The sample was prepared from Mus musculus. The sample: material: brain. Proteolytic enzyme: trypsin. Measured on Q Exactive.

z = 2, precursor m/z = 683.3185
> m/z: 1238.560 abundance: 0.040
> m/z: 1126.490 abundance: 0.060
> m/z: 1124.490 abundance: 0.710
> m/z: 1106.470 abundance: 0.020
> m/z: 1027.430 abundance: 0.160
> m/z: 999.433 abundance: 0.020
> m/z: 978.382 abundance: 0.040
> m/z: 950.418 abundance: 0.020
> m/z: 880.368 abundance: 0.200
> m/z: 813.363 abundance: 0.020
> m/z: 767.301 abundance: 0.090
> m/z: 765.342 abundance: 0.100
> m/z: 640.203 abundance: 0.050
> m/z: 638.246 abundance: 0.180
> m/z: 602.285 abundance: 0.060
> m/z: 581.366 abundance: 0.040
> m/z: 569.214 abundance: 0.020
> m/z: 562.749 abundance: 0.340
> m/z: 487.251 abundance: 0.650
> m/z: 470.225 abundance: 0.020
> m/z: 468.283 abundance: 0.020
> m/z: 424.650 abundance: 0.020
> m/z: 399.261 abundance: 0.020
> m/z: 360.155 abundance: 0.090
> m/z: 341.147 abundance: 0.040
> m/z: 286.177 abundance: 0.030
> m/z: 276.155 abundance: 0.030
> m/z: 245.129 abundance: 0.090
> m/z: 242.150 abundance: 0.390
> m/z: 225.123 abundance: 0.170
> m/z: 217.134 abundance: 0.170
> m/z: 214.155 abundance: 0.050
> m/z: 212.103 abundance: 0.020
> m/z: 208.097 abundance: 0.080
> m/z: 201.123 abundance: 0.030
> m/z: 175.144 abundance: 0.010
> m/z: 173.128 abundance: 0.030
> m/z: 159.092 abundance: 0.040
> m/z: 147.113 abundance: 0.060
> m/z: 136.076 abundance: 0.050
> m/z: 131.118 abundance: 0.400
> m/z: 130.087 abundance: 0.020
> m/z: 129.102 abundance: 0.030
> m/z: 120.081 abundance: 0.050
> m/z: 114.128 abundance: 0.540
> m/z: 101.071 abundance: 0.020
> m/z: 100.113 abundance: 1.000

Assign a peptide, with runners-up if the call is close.
LQPFDYDPNEK (99%)

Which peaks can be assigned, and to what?
147.113 -> y1 | 276.155 -> y2 | 487.251 -> y4 | 765.342 -> y6 | 880.368 -> y7 | 1027.430 -> y8 | 1124.490 -> y9 | 562.749 -> y9²⁺ | 242.150 -> b2 | 129.102 -> y1-H2O | 130.087 -> y1-NH3 | 470.225 -> y4-NH3 | 1106.470 -> y9-H2O | 225.123 -> b2-NH3 | 214.155 -> a2 | 212.103 -> internal PN | 217.134 -> internal PF-CO | 245.129 -> internal PF | 341.147 -> internal PNE | 360.155 -> internal PFD | 638.246 -> internal PFDYD | 101.071 -> immonium Q | 120.081 -> immonium F | 136.076 -> immonium Y

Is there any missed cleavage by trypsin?
Zero.

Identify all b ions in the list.
b2.

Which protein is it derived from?
Vesicle-associated membrane protein-associated protein A (Vapa, Q9WV55), residues 80 to 90; it is shared, with other genes numbering 1.